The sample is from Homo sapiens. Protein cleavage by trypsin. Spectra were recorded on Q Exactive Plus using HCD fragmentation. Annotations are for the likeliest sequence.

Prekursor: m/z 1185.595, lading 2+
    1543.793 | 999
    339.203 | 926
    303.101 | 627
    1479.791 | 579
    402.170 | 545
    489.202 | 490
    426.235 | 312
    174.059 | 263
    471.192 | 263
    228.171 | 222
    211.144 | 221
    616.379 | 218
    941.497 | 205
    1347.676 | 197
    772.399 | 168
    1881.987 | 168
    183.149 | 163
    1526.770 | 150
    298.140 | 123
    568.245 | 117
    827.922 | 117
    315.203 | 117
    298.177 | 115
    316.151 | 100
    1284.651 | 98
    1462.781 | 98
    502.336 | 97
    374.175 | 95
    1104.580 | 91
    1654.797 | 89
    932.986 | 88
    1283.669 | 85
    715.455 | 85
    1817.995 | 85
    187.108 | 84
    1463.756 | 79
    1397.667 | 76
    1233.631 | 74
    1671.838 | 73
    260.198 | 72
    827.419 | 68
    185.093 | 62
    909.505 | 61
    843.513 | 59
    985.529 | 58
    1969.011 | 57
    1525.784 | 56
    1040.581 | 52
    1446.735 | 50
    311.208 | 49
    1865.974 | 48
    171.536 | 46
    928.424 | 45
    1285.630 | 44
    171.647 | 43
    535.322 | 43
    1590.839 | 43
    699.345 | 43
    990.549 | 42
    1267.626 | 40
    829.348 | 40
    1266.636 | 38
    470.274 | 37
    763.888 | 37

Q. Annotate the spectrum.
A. 260.198 is y2 | 502.336 is y3 | 616.379 is y4 | 715.455 is y5 | 843.513 is y6 | 990.549 is y7 | 1104.580 is y8 | 1233.631 is y9 | 1347.676 is y10 | 1446.735 is y11 | 1543.793 is y12 | 772.399 is y12^2 | 1671.838 is y13 | 1881.987 is y15 | 941.497 is y15^2 | 1969.011 is y16 | 174.059 is b1 | 303.101 is b2 | 402.170 is b3 | 489.202 is b4 | 699.345 is b6 | 1040.581 is y8-64 | 1283.669 is y10-64 | 1479.791 is y12-64 | 1525.784 is y12-18 | 1526.770 is y12-17 | 763.888 is y12-17^2 | 827.419 is y13-18^2 | 827.922 is y13-17^2 | 1817.995 is y15-64 | 909.505 is y15-64^2 | 932.986 is y15-17^2 | 471.192 is b4-18 | 568.245 is b5-18 | 374.175 is a3 | 183.149 is internal PL-28 | 185.093 is internal SP | 187.108 is internal VS | 211.144 is internal PL | 298.140 is internal EVS-18 | 298.177 is internal SPL | 316.151 is internal EVS | 339.203 is internal PLQ | 426.235 is internal SPLQ | 470.274 is internal NK(gg)I | 535.322 is internal PLQPV

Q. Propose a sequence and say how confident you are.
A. (ac)-MEVSPLQPVNENM(ox)QVNK(gg)IK
Confidence: very strong

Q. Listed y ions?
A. y2, y3, y4, y5, y6, y7, y8, y9, y10, y11, y12, y13, y15 and y16.

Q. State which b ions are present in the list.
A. b1, b2, b3, b4 and b6.